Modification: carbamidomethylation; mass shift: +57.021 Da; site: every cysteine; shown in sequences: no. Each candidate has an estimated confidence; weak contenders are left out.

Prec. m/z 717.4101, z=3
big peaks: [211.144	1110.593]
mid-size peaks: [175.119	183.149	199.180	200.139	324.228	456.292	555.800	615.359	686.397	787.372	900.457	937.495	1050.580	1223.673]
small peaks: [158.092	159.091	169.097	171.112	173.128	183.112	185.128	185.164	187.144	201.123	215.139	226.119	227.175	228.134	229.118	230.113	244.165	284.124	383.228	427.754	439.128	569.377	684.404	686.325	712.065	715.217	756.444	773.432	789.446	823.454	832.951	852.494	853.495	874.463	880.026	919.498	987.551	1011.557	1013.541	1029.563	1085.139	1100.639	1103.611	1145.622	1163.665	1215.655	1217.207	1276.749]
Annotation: 175.12 y(1), 615.36 y(5), 686.40 y(6), 823.45 y(7), 937.50 y(8), 1050.58 y(9), 1163.67 y(10), 1276.75 y(11), 919.50 y(16)^2+, 1011.56 y(18)^2+, 200.14 b(2), 874.46 b(8), 987.55 b(9), 1100.64 b(10), 158.09 y(1)-NH3, 183.11 b(2)-NH3, 383.23 b(4)-NH3
Top candidate: KAISTEIMLLLNHAVNINR (prob. 0.99)
Modified residues: none; Formula: C94H164N28O27S; Monoisotopic mass: 2149.2041 Da; Precursor error: +2.0 ppm; Neutral mass: 2149.208 Da
Probably co-isolated: LLTQARPQLDVFLKYAKVELTPPTPADIPAIR, charge 5, m/z 715.81; its peaks: 227.18 b(2), 456.29 y(4), 569.38 y(5), 684.40 y(6), 852.49 y(8)

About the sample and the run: The sample was obtained from Drosophila melanogaster. Sample conditions: material: ovary; genotype: transgenic Zucchini-TurboID; treatment: bait: Zucchini-TurboID; extract: streptavidin-enriched biotinylated peptides. The digesting enzyme was trypsin. Instrument: Orbitrap Eclipse, HCD.